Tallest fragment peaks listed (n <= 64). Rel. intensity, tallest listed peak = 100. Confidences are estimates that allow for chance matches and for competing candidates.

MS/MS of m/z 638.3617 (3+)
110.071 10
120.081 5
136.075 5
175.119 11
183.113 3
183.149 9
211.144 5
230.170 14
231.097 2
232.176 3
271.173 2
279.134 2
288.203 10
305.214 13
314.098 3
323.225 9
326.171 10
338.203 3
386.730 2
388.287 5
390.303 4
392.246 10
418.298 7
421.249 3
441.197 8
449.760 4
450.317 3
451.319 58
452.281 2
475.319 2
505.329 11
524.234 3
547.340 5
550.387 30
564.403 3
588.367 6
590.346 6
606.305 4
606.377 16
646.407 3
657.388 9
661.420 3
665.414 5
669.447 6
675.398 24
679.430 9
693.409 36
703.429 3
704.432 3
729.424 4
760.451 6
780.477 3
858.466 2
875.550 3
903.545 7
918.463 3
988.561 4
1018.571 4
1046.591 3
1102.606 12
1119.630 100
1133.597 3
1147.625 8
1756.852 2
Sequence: (+304.21)-SLTSPLDDTEVK(+304.21) (0.99)
Formula: C71[13C]14H143N15[15N]4O29; Calculated mass: 1912.0650 Da; Precursor mass error: -0.9 ppm; Bond coverage: 10 of 11; Protein match: Vesicle-associated membrane protein-associated protein B (Vapb, Q9QY76); Location: 156-167; Precursor neutral mass: 1912.063 Da; Residues whose order the peaks leave open: P5-L6
Peak labels: y1 (451.319), b4 (693.409), y2 (550.387), b4-H2O (675.398), b3 (606.377), cleaved tag (305.214), b2 (505.329), internal-PLD (326.171), b1 (392.246), y3 (679.430), internal-PLDD (441.197), b6 (903.545), b3-H2O (588.367), a4 (665.414), b7 (1018.571), y4 (780.477), y3-H2O (661.420), a6 (875.550), b8 (1133.597)

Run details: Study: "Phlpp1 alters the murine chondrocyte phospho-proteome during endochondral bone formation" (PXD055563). Derived from Mus musculus. The digesting enzyme was trypsin. Source instrument: Orbitrap Fusion Lumos.